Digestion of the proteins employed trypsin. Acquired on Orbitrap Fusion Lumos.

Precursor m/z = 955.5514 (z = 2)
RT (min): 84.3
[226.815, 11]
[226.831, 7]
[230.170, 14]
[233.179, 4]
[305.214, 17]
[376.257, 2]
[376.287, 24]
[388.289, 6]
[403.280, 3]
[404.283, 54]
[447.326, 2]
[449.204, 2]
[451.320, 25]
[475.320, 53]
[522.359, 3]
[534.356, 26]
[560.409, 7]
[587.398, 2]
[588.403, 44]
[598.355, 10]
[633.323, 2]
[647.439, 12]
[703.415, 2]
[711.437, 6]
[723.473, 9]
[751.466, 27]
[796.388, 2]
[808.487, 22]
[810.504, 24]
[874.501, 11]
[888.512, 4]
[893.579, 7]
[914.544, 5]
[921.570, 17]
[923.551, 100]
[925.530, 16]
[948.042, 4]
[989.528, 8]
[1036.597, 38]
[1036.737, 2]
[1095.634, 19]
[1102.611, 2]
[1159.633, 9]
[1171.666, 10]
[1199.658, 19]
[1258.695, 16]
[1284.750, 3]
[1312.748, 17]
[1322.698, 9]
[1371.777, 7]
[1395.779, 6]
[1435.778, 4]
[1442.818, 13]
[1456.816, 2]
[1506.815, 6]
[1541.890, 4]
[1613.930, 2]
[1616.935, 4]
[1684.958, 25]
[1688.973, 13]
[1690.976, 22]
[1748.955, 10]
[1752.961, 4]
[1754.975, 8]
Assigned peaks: {"y1+": 451.32, "y2+": 598.36, "y3+": 711.44, "y4+": 874.50, "y5+": 989.53, "y6+": 1102.61, "y7+": 1159.63, "y8+": 1322.70, "y9+": 1435.78, "y10+": 1506.82, "b1+": 404.28, "b2+": 475.32, "b3+": 588.40, "b4+": 751.47, "b5+": 808.49, "b6+": 921.57, "b7+": 1036.60, "b8+": 1199.66, "b9+": 1312.75, "y2-CH4SO+": 534.36, "y3-CH4SO+": 647.44, "y4-CH4SO+": 810.50, "y5-CH4SO+": 925.53, "y7-CH4SO+": 1095.63, "y8-CH4SO+": 1258.70, "y9-CH4SO+": 1371.78, "y10-CH4SO+": 1442.82, "b10-CH4SO+": 1395.78, "a1+": 376.29, "a2+": 447.33, "a3+": 560.41, "a4+": 723.47, "a6+": 893.58, "a8+": 1171.67, "a9+": 1284.75, "precursor-CH4SO++": 923.55, "int YGID": 449.20, "tag ion": 305.21}
Candidate peptides: {"[TMTpro]-VALYGIDYLM[Oxidation]K[TMTpro]": "near certain, 99%"}
Formula: C77[13C]14H146N14[15N]4O23S; Monoisotopic mass: 1909.0880 Da; Bonds covered: 10 of 10; Observed mass: 1909.088 Da; Stretches of unproven order: none